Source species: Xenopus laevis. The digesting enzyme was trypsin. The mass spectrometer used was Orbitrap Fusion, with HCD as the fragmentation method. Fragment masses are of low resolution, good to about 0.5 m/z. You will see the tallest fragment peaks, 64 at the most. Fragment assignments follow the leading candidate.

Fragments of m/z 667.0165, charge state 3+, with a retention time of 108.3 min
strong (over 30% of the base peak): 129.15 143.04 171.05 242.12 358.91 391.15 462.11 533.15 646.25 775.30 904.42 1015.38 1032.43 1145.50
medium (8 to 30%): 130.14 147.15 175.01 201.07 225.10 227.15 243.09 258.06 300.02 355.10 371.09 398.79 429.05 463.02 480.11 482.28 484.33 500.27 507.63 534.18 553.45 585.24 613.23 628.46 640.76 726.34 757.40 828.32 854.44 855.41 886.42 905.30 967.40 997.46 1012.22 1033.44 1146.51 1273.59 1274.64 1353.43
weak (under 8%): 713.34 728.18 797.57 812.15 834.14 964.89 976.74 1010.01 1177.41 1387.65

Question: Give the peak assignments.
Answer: 175.01 y1, 391.15 y3, 462.11 y4, 533.15 y5, 646.25 y6, 775.30 y7, 904.42 y8, 1032.43 y9, 1145.50 y10, 1273.59 y11, 171.05 b2, 300.02 b3, 371.09 b4, 500.27 b5, 613.23 b6, 726.34 b7, 854.44 b8, 967.40 b9, 484.33 b9++, 886.42 y8-H2O, 1015.38 y9-NH3, 507.63 y9-H2O++, 628.46 y11-H2O++, 143.04 a2, 585.24 a6, 463.02 y4 iso1, 534.18 y5 iso1, 905.30 y8 iso1, 1033.44 y9 iso1, 1146.51 y10 iso1, 1274.64 y11 iso1

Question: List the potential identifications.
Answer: GLEAEILQLQEELAASER
Confidence in the match: 99%
Lower-ranked matches: none found